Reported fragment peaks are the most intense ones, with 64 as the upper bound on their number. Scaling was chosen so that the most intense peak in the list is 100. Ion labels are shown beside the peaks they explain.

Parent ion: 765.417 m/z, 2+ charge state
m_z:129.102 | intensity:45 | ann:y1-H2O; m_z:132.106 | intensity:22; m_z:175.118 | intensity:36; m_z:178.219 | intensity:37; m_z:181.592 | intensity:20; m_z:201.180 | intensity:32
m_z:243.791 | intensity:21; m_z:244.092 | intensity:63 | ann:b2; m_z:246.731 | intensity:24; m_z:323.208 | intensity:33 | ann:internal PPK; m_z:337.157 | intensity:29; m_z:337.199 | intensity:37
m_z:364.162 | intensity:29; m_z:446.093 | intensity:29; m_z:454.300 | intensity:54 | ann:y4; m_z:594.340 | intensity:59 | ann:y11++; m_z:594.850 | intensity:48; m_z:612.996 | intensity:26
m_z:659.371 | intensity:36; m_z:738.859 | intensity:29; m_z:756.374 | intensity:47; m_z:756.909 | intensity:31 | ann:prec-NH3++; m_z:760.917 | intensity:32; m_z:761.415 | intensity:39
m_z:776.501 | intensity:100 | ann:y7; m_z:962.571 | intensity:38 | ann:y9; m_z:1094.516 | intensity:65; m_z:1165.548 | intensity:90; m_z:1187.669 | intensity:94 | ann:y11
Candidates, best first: {"ENVPQGEPPKPPLK": "90%"}
Formula: C69H112N18O21
Explained intensity: 42%
Backbone bonds with an ion: 5 of 13
From protein: Interferon alpha-inducible protein 27-like protein 2 (IFI27L2, Q9H2X8)
Organism: Homo sapiens
Stretches of unproven order: E1-N2, P4-Q5, G6-E7, P8-K10, P11-K14

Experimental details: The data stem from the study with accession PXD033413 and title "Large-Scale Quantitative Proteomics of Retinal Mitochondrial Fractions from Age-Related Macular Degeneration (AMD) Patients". Organism(s): Homo sapiens. Recorded for this sample: material: retinal pigment epithelium, organelle-enriched fraction; clinical group: no AMD (Minnesota Grading System stage 1). Proteins were cut into peptides with trypsin. Tandem mass spectra were obtained on Orbitrap Fusion Lumos.